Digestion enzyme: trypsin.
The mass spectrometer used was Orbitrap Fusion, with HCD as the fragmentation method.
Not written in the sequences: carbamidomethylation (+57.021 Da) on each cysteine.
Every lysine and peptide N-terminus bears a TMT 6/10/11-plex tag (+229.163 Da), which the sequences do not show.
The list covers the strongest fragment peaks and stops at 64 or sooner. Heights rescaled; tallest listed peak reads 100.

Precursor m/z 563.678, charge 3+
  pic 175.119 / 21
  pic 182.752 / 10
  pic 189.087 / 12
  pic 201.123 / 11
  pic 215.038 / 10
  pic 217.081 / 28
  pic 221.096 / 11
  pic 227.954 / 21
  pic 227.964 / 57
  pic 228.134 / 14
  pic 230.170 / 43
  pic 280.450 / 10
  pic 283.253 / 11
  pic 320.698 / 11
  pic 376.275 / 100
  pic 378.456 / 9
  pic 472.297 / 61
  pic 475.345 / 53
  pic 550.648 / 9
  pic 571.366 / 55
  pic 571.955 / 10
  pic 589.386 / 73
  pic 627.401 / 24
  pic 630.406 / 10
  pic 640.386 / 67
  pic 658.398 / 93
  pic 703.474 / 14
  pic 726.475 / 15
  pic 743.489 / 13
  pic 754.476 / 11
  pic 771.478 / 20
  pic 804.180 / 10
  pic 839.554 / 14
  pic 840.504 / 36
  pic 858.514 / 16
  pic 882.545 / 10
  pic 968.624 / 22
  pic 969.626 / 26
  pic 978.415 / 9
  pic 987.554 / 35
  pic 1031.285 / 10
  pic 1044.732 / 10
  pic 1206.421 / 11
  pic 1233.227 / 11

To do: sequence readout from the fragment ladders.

Since the precursor at m/z 563.678 has charge 3+, its neutral mass is 1688.012 Da.

y fragments, read from the C-terminus, starting with one water and one proton (19.018):
y1 376.275: +357.257 = K(+229.16)
y2 475.345: +99.070 = V
y3 589.386: +114.041 = N
What remains between the final y ion and the whole peptide (MH+)? 1099.63 = a stretch that the mass alone does not identify

The b series goes from the N-terminus, and its starting value is a proton (1.007):
b2 472.297: +471.290 = possibly E + L/I, after taking off the terminal +229.16
b3 571.366: +99.069 = V
b4 658.398: +87.032 = S
b5 771.478: +113.080 = L/I
b6 858.514: +87.036 = S
b7 987.554: +129.040 = E

Across the two ladders, b 987.554 to the complement of y 589.386: 113.09 = L/I

So far the sequence reads <471.290>VSLSELNVK, with masses in place of the unread parts. Leu and Ile weigh the same, so both are written L.

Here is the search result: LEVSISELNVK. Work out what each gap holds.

- [TMT6plex]-LE: calculated 471.290, observed 471.290
The peptide's calculated mass is 1688.013 Da.

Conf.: 0.99
Peak identities:
y1	376.275
y2	475.345
y3	589.386
b2	472.297
b3	571.366
b4	658.398
b5	771.478
b6	858.514
b7	987.554
b4-H2O	640.386
b6-H2O	840.504
a4	630.406
a5	743.489
int(SE-CO)	189.087
int(SI)	201.123
int(SE)	217.081
int(LN)	228.134
tag ion	230.170